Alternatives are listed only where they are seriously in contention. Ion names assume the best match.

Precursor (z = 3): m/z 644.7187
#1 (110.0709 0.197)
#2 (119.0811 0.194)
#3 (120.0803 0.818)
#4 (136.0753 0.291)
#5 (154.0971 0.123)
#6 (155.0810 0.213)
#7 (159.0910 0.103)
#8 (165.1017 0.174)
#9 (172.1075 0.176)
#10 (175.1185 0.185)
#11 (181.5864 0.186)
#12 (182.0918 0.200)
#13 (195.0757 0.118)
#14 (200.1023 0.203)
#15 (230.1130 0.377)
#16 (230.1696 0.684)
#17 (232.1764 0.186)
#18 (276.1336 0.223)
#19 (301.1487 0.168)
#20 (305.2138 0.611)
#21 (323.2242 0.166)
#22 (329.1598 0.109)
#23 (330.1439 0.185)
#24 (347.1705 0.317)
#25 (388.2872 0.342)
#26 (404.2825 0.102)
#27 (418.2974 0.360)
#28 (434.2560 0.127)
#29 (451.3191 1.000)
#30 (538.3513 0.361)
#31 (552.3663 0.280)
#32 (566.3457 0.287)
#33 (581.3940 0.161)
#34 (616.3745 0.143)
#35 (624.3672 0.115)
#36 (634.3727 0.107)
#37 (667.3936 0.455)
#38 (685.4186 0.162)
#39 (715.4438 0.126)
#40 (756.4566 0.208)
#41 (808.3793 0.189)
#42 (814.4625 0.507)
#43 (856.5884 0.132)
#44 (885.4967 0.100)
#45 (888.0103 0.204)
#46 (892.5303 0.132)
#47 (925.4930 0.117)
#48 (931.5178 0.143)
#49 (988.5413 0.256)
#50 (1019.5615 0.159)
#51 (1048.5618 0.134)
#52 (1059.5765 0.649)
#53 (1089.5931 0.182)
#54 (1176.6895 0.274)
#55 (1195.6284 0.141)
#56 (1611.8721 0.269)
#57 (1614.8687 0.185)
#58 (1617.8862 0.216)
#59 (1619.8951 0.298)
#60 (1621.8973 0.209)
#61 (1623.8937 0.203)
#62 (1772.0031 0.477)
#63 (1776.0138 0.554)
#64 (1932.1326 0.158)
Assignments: 451.3191 = y1 +K[+304.2071], 538.3513 = y2 +S, 685.4186 = y3 +F, 756.4566 = y4 +A, 885.4967 = y5 +E, 1048.5618 = y6 +Y, 1195.6284 = y7 +F, 1176.6895 = b4, 624.3672 = b5^2 +A, 856.5884 = a2, 1932.1326 = parent, 120.0803 = F immonium, 136.0753 = Y immonium, 305.2138 = intact tag
First choice: [+304.2071]-K[+304.2071]FYEAFSK[+304.2071] 0.99
Modifications: a TMTpro tag on the N-terminus, a TMTpro tag on K1 and a TMTpro tag on K8
Calculated mass: 1931.1338 Da
Intensity explained: 27%
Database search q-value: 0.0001
Neutral mass: 1931.134 Da

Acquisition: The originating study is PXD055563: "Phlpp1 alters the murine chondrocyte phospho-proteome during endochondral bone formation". organism=Mus musculus. Recorded for this sample: material: chondrocytes; extract: total protein (unenriched); fraction: 10. The peptides come from proteins digested with trypsin. Instrument: Orbitrap Fusion Lumos.